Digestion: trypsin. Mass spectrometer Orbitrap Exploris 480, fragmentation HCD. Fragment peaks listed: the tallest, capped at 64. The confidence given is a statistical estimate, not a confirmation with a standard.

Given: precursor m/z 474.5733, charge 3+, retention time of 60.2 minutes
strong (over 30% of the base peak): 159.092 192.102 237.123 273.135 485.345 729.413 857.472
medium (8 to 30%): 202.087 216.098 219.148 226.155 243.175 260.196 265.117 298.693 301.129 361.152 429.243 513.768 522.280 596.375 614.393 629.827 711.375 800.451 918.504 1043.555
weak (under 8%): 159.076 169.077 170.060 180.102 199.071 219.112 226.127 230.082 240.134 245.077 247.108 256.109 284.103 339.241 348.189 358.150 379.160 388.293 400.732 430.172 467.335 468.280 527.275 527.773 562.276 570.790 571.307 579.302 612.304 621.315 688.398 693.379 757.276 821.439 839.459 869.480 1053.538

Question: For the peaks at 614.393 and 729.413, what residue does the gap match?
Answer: The observed gap, 115.020, agrees with the residue mass of aspartate (D), 115.027.

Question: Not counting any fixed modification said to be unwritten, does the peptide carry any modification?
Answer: No modification to report.

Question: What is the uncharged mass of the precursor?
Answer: With 1.00728 as the proton mass, (m/z − 1.00728) × 3 = 1420.698 Da.

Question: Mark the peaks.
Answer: immonium W (159.09), internal-TN (216.10), internal-PK (226.16), a2 (237.12), y4 2+ (243.18), internal-DE (245.08), b2-H2O (247.11), y2 (260.20), b2 (265.12), internal-NW-CO (273.14), y5-H2O 2+ (298.69), internal-NW (301.13), internal-PKL (339.24), internal-NWG (358.15), b3-H2O (361.15), b3 (379.16), y3 (388.29), y7 2+ (400.73), y8 2+ (429.24), internal-WGAD (430.17), y4-H2O (467.34), internal-EPKL (468.28), y4 (485.35), y9-NH3 2+ (513.77), y9 2+ (522.28), y10-NH3 2+ (570.79), y10 2+ (579.30), y5-H2O (596.38), y5 (614.39), y11-NH3 2+ (621.32), y11 2+ (629.83), y6 (729.41), y7 (800.45), y8-H2O (839.46), y8 (857.47), y9 (1043.56)

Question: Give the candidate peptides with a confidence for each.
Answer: {"YTNWGADEPKLK": "confident, 99%"}

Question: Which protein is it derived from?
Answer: Macrophage mannose receptor 1 (Mrc1, Q61830), residues 1175 to 1186.

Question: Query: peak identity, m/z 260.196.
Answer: The ion at m/z 260.196 is y2, corresponding to the last 2 residues (LK), charge 1+.

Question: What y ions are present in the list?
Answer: y2, y3, y4, y5, y6, y7, y8, y9, y10 and y11.